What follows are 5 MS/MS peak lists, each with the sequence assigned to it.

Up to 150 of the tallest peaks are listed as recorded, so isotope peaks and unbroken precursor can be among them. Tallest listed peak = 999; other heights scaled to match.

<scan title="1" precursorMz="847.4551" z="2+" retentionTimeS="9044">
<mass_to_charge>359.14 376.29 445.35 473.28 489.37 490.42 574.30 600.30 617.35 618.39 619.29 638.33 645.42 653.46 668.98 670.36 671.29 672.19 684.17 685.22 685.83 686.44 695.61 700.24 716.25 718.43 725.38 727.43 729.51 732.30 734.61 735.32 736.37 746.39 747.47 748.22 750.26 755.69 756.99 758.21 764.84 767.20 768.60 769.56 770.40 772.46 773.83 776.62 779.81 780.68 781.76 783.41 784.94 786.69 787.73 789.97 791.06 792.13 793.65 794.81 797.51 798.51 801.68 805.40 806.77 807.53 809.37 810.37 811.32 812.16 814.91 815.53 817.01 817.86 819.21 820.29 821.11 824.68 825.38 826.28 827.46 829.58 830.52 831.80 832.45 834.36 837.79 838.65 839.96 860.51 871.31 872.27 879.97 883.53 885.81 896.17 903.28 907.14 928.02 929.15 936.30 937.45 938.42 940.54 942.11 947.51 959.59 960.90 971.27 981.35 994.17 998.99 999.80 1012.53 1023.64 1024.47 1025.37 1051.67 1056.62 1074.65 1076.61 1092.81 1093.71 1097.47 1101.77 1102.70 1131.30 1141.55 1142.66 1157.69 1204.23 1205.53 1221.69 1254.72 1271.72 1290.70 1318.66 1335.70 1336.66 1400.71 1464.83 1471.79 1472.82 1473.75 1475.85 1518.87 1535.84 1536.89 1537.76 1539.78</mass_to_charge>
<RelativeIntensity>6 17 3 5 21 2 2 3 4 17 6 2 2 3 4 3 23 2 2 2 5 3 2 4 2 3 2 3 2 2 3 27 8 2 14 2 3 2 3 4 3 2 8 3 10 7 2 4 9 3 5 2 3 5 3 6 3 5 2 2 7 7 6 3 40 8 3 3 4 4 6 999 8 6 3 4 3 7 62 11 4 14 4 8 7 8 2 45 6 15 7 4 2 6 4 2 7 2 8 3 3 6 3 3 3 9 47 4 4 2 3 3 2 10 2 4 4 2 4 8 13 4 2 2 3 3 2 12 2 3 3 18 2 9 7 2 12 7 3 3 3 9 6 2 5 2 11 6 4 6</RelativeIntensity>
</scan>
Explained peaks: 489.37 (y2), 490.42 (y2 iso1), 735.32 (b4), 736.37 (b4 iso1), 838.65 (precursor-H2O++), 959.59 (y6)
Best hit: (tmt)-ENM(ox)DVLEELK(tmt), 0.90
Monoisotopic mass: 1692.9010 Da
Precursor mass error: -3.1 ppm
Cleavages seen: 2 of 9
Taxon: Rattus norvegicus
Precursor neutral mass: 1692.896 Da

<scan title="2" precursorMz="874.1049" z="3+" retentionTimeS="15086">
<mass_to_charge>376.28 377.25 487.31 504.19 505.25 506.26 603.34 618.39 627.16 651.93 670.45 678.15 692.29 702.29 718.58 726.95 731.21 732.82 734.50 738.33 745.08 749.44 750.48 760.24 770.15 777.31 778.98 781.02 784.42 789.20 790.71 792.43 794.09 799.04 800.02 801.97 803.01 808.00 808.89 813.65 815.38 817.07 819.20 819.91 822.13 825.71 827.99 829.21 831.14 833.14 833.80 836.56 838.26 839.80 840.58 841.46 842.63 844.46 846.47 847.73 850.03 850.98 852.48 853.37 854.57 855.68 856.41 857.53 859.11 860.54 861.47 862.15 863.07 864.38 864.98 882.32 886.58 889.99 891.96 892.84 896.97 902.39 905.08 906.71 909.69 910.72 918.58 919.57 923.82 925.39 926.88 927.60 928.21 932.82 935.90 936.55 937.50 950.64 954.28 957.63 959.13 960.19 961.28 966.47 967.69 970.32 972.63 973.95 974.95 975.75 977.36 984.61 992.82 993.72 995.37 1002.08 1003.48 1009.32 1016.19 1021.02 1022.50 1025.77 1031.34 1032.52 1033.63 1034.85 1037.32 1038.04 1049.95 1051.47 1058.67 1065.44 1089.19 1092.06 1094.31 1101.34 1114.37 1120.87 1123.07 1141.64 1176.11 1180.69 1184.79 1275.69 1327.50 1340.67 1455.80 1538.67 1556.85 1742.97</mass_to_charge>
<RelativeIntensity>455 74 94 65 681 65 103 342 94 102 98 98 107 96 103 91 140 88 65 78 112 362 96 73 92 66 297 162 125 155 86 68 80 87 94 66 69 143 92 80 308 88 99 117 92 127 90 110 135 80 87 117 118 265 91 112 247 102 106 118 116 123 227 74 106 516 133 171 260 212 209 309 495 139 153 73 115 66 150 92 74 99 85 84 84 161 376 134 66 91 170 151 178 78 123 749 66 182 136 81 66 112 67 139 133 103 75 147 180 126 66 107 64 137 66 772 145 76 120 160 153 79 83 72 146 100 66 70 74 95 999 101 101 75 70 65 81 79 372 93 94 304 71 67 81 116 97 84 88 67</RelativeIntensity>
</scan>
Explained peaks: 376.28 (y1), 377.25 (b1), 487.31 (y2-H2O), 505.25 (y2), 506.26 (y2 iso1), 603.34 (b3), 618.39 (y3), 749.44 (y4), 750.48 (y4 iso1), 778.98 (b11++), 863.07 (b12-H2O++), 918.58 (b6), 919.57 (b6 iso1), 927.60 (b13-H2O++), 936.55 (b13++), 1002.08 (b14++), 1009.32 (y14++), 1033.63 (b7), 1058.67 (b15++), 1180.69 (b8), 1340.67 (b9), 1455.80 (b10), 1742.97 (b12)
Best hit: (tmt)-FLLDTVDFC(cam)DTWEMLEK(tmt), 0.99
Monoisotopic mass: 2619.3006 Da
Precursor mass error: -3.0 ppm
Cleavages seen: 13 of 16
Precursor neutral mass: 2619.293 Da

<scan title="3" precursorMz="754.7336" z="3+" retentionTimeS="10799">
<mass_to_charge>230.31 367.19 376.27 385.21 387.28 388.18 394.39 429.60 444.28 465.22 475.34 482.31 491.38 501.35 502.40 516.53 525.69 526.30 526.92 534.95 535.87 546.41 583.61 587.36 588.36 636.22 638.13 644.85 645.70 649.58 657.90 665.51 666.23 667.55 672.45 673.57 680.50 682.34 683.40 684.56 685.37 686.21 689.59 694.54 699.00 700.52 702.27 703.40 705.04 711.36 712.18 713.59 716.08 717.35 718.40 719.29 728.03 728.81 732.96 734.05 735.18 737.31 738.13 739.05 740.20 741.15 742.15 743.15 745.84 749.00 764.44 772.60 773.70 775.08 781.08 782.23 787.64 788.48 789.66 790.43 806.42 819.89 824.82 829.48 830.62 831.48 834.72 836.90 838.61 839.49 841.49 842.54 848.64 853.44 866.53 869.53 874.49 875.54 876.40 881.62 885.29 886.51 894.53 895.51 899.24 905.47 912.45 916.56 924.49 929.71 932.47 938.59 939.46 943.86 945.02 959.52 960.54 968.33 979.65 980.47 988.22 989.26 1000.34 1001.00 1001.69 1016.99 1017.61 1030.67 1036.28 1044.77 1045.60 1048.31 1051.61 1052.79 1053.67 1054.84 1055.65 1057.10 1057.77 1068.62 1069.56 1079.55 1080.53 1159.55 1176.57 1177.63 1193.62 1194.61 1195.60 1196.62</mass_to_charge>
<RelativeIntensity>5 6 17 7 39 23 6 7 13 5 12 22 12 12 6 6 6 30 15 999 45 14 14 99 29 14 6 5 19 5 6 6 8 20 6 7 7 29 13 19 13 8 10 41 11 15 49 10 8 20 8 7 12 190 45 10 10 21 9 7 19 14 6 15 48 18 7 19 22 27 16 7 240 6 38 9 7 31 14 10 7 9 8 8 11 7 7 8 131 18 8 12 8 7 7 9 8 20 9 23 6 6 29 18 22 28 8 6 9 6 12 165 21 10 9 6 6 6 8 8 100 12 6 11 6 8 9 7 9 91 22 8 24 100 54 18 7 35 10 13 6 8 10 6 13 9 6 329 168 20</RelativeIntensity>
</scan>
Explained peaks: 387.28 (y3), 534.95 (y9++), 587.36 (y5), 588.36 (y5 iso1), 702.27 (y6), 703.40 (y6 iso1), 717.35 (b5), 718.40 (b5 iso1), 773.70 (y14++), 781.08 (b13++), 788.48 (b6), 789.66 (b6 iso1), 838.61 (b14++), 881.62 (y16++), 938.59 (b16++), 988.22 (b17++), 1044.77 (b18++), 1194.61 (b10), 1195.60 (b10 iso1)
Best hit: (tmt)-GTITDASGFDPLRDAEVLR, 0.99
Monoisotopic mass: 2261.1855 Da
Precursor mass error: -2.9 ppm
Cleavages seen: 9 of 18
Taxon: Rattus norvegicus
Precursor neutral mass: 2261.179 Da

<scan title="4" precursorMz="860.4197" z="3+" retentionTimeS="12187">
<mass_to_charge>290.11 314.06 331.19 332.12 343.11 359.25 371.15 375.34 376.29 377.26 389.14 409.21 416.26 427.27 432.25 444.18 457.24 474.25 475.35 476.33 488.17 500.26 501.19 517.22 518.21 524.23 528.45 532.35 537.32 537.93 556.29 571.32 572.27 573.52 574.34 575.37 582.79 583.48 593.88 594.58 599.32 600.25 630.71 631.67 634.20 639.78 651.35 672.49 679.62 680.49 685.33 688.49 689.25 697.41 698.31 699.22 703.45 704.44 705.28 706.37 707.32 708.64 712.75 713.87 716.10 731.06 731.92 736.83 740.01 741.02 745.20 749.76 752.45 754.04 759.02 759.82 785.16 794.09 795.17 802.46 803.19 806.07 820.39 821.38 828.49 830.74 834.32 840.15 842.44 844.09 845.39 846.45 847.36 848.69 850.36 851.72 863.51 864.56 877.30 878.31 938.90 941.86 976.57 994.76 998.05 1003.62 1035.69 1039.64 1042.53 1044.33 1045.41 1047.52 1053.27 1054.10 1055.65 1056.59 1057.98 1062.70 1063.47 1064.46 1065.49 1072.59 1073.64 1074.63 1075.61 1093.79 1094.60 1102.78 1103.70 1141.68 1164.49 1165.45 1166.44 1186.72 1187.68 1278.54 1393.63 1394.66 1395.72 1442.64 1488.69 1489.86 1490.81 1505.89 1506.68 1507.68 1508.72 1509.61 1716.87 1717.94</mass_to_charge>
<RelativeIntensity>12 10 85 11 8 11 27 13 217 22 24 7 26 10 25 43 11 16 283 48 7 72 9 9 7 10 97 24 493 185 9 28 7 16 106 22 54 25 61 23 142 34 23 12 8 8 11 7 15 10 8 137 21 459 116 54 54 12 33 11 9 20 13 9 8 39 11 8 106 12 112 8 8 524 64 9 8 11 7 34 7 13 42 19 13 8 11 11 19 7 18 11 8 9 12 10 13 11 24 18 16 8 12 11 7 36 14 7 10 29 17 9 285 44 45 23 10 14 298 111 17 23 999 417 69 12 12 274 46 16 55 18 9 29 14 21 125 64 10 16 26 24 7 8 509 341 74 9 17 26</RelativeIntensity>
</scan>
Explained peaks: 331.19 (a1), 376.29 (y1), 377.26 (y1 iso1), 432.25 (y5++), 475.35 (y2), 476.33 (y2 iso1), 528.45 (y7-H2O++), 537.32 (y7++), 574.34 (y3), 575.37 (y3 iso1), 593.88 (y8++), 688.49 (b10-H2O++), 697.41 (b10++), 703.45 (y4), 704.44 (y4 iso1), 705.28 (b4), 706.37 (b4 iso1), 708.64 (y10++), 745.20 (b11-H2O++ or b11-NH3++), 754.04 (b11++), 759.02 (y11++), 820.39 (b5), 821.38 (b5 iso1), 877.30 (b6), 1003.62 (b15++), 1053.27 (b16++), 1055.65 (y7-H2O), 1063.47 (b7), 1064.46 (b7 iso1), 1073.64 (y7), 1074.63 (y7 iso1), 1102.78 (b17++), 1164.49 (b8), 1165.45 (b8 iso1), 1186.72 (y8), 1187.68 (y8 iso1), 1278.54 (b9), 1393.63 (b10), 1394.66 (b10 iso1), 1488.69 (b11-H2O), 1489.86 (b11-H2O iso1), 1506.68 (b11), 1507.68 (b11 iso1)
Best hit: (tmt)-EC(cam)DADGWTNDIPIC(cam)EVVK(tmt), 0.99
Monoisotopic mass: 2578.2449 Da
Precursor mass error: -3.0 ppm
Cleavages seen: 13 of 17
Taxon: Rattus norvegicus
Precursor neutral mass: 2578.237 Da

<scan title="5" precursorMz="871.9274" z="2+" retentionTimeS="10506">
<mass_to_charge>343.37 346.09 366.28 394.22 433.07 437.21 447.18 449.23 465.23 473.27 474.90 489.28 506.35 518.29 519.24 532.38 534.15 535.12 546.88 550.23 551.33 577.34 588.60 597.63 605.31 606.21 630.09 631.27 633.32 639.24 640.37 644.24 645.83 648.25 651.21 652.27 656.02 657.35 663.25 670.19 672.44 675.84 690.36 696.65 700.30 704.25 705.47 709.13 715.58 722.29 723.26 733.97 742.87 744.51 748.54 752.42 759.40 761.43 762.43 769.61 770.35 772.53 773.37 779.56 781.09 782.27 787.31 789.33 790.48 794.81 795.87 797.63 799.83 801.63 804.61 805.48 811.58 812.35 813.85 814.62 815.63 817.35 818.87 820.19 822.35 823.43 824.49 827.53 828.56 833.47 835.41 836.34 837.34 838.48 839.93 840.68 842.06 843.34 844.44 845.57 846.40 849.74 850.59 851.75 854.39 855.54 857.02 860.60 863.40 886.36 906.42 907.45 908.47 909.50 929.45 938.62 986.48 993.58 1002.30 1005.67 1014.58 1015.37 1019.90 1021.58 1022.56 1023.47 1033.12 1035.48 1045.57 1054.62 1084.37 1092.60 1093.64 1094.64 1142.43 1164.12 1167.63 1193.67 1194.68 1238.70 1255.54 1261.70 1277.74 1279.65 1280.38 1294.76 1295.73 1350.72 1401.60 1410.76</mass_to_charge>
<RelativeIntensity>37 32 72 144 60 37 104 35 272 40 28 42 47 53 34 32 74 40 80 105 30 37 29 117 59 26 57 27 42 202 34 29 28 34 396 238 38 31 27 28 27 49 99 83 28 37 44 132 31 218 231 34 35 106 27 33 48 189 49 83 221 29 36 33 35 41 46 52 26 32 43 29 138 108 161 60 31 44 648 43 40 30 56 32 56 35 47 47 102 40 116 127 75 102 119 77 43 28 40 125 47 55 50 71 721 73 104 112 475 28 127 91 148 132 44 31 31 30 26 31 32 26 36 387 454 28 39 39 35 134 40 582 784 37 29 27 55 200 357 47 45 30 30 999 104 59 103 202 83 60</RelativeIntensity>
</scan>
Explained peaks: 343.37 (b1), 449.23 (y4), 506.35 (b2), 550.23 (y5), 551.33 (y5 iso1), 633.32 (y6-H2O), 651.21 (y6), 690.36 (b4-H2O), 722.29 (y7), 835.41 (y8), 863.40 (precursor-H2O++), 906.42 (y9), 907.45 (y9 iso1), 908.47 (b6), 1021.58 (b7), 1035.48 (y10), 1092.60 (b8), 1193.67 (b9), 1294.76 (b10)
Best hit: (tmt)-IYSDEALATTDESV, 0.99
Monoisotopic mass: 1741.8461 Da
Precursor mass error: -3.3 ppm
Cleavages seen: 9 of 13
Taxon: Rattus norvegicus
Precursor neutral mass: 1741.840 Da

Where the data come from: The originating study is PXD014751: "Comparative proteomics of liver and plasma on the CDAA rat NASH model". Sample from Rattus norvegicus. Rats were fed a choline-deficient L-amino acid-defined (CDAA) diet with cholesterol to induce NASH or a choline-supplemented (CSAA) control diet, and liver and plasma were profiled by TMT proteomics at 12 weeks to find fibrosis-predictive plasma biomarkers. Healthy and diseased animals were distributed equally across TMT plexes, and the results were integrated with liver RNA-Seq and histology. Sample details: strain: Han Wistar (RjHan:WI); time: 12 weeks on diet; diet: CDAA and CSAA animals mixed in one TMT plex. Proteolysis was carried out with trypsin. The instrument was Orbitrap Fusion Lumos, and the fragmentation method was CID. Low-resolution MS/MS; allow 0.5 m/z on fragment masses.